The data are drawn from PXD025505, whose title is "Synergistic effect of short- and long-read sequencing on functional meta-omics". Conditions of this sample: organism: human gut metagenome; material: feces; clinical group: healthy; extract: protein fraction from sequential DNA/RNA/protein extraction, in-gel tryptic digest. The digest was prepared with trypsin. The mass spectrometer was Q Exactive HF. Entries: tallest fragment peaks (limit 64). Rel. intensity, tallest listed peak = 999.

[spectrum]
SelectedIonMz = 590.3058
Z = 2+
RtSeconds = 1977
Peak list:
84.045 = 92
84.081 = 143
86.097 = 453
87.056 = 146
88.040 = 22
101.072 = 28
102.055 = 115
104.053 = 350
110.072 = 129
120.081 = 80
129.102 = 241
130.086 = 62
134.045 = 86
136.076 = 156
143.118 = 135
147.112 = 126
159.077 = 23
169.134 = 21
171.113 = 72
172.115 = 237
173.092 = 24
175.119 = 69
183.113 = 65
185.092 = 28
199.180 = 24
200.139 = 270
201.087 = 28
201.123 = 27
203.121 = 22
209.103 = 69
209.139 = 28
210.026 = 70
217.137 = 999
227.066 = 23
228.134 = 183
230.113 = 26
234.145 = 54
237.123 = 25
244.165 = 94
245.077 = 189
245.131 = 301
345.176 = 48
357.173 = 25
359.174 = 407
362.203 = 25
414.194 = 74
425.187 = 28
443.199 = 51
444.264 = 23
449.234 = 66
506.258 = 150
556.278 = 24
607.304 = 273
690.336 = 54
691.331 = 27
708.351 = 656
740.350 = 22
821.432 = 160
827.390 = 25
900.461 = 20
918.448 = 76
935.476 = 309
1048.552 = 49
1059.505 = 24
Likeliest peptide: MLNVTTSAQSK - 98%
PTMs: none; Calculated mass: 1178.5965 Da; Precursor mass error: +0.4 ppm; Explained intensity: 58%; Cleavages seen: 6 of 10; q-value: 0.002; Precursor neutral mass: 1178.597 Da; Order not shown by the fragments: V4-A8
Fragment ions: 147.112 [y(1)], 234.145 [y(2)], 362.203 [y(3)], 821.432 [y(8)], 935.476 [y(9)], 1048.552 [y(10)], 245.131 [b(2)], 359.174 [b(3)], 129.102 [y(1)-H2O], 130.086 [y(1)-NH3], 345.176 [y(3)-NH3], 918.448 [y(9)-NH3], 217.137 [a(2)], 159.077 [int SA], 183.113 [int VT-H2O], 200.139 [int LN-CO], 201.123 [int VT], 228.134 [int LN], 84.045 [Q-NH3 immonium], 84.081 [K-NH3 immonium], 86.097 [L/I immonium], 87.056 [N immonium], 101.072 [Q immonium], 104.053 [M immonium]